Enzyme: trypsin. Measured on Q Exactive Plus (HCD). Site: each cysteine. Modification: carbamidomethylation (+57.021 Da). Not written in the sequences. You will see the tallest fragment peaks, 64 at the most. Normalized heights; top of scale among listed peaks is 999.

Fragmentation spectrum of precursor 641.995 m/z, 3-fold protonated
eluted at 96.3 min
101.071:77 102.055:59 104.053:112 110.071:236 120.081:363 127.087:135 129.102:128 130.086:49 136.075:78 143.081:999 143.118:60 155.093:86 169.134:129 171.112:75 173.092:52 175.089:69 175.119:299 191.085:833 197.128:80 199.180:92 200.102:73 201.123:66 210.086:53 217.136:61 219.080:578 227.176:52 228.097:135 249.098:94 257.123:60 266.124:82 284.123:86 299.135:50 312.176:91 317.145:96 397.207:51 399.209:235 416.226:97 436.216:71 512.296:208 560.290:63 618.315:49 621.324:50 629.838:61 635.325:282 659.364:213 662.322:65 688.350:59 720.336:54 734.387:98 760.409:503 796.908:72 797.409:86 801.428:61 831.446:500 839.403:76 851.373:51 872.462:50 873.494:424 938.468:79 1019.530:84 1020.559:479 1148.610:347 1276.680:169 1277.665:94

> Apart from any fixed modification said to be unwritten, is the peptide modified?
No, none.

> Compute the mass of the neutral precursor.
1922.963 Da, found by subtracting 1.00728 from the m/z and multiplying the difference by 3.

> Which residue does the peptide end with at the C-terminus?
R = arginine.

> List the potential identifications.
1. SMIGSTAQQFLTFLSHR, probability 99%

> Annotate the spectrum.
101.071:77 [Imm-Q] 102.055:59 [n/a] 104.053:112 [Imm-M] 110.071:236 [Imm-H] 120.081:363 [Imm-F] 127.087:135 [n/a] 129.102:128 [n/a] 130.086:49 [n/a] 136.075:78 [n/a] 143.081:999 [n/a] 143.118:60 [int(IG-CO)] 155.093:86 [n/a] 169.134:129 [n/a] 171.112:75 [int(IG)] 173.092:52 [int(TA)] 175.089:69 [n/a] 175.119:299 [y1] 191.085:833 [a2] 197.128:80 [n/a] 199.180:92 [n/a] 200.102:73 [int(AQ)] 201.123:66 [int(LS)] 210.086:53 [n/a] 217.136:61 [n/a] 219.080:578 [b2] 227.176:52 [n/a] 228.097:135 [n/a] 249.098:94 [n/a] 257.123:60 [int(QQ)] 266.124:82 [n/a] 284.123:86 [n/a] 299.135:50 [n/a] 312.176:91 [y2] 317.145:96 [int(GSTA)] 397.207:51 [n/a] 399.209:235 [y3] 416.226:97 [n/a] 436.216:71 [n/a] 512.296:208 [y4] 560.290:63 [n/a] 618.315:49 [n/a] 621.324:50 [n/a] 629.838:61 [y10-H2O²⁺] 635.325:282 [n/a] 659.364:213 [y5] 662.322:65 [n/a] 688.350:59 [n/a] 720.336:54 [n/a] 734.387:98 [n/a] 760.409:503 [y6] 796.908:72 [y14²⁺] 797.409:86 [y14²⁺ iso1] 801.428:61 [n/a] 831.446:500 [n/a] 839.403:76 [n/a] 851.373:51 [n/a] 872.462:50 [n/a] 873.494:424 [y7] 938.468:79 [n/a] 1019.530:84 [n/a] 1020.559:479 [y8] 1148.610:347 [y9] 1276.680:169 [y10] 1277.665:94 [n/a]

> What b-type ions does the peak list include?
b2.

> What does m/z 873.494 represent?
What appears at m/z 873.494 is y7, namely the last 7 residues (LTFLSHR), charge 1+.

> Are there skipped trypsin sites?
There are none.

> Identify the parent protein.
Phosphatidylinositol 3,4,5-trisphosphate 5-phosphatase 2 (INPPL1, O15357), residues 843 to 859.